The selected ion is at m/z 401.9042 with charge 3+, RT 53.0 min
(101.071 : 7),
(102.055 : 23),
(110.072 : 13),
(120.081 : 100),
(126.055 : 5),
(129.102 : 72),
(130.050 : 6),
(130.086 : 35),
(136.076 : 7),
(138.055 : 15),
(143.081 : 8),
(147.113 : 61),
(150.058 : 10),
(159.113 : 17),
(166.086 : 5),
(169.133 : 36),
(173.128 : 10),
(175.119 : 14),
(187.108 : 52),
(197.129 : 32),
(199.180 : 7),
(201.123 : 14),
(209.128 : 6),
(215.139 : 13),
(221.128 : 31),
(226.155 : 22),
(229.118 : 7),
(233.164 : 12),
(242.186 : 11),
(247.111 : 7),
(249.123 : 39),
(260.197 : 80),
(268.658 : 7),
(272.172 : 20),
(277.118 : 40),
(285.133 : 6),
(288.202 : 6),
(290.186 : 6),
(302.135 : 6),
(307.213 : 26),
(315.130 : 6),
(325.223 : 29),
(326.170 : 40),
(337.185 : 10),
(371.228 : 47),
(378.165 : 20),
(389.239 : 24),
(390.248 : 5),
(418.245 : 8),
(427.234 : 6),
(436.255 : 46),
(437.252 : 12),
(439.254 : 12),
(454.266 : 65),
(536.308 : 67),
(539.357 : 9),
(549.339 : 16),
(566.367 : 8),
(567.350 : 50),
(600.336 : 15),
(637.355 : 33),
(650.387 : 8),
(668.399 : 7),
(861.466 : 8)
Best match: KPVELTFELK - 99%
Modifications: none | Chemical formula: C57H94N12O16 | Monoisotopic mass: 1202.6911 Da | Precursor mass error: -0.3 ppm | Cleavages seen: 8 of 9 | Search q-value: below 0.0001 | Species: Drosophila melanogaster | Residues whose order the peaks leave open: K1-P2
Ions assigned: 147.113 (y1) | 260.197 (y2) | 389.239 (y3) | 536.308 (y4) | 268.658 (y4(2+)) | 637.355 (y5) | 226.155 (b2) | 325.223 (b3) | 454.266 (b4) | 567.350 (b5) | 668.399 (b6) | 129.102 (y1-H2O) | 130.086 (y1-NH3) | 242.186 (y2-H2O) | 371.228 (y3-H2O) | 861.466 (y7-H2O) | 209.128 (b2-NH3) | 307.213 (b3-H2O) | 436.255 (b4-H2O) | 549.339 (b5-H2O) | 650.387 (b6-H2O) | 539.357 (a5) | 169.133 (int(PV-CO)) | 197.129 (int(PV)) | 201.123 (int(VE-CO)) | 215.139 (int(LT)) | 221.128 (int(TF-CO)) | 229.118 (int(VE)) | 249.123 (int(TF)) | 277.118 (int(FE)) | 326.170 (int(PVE)) | 378.165 (int(TFE)) | 439.254 (int(PVEL)) | 102.055 (Imm-E) | 120.081 (Imm-F)

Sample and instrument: Origin (species): Drosophila melanogaster. Protein digestion was performed with trypsin. Acquired on Q Exactive with HCD.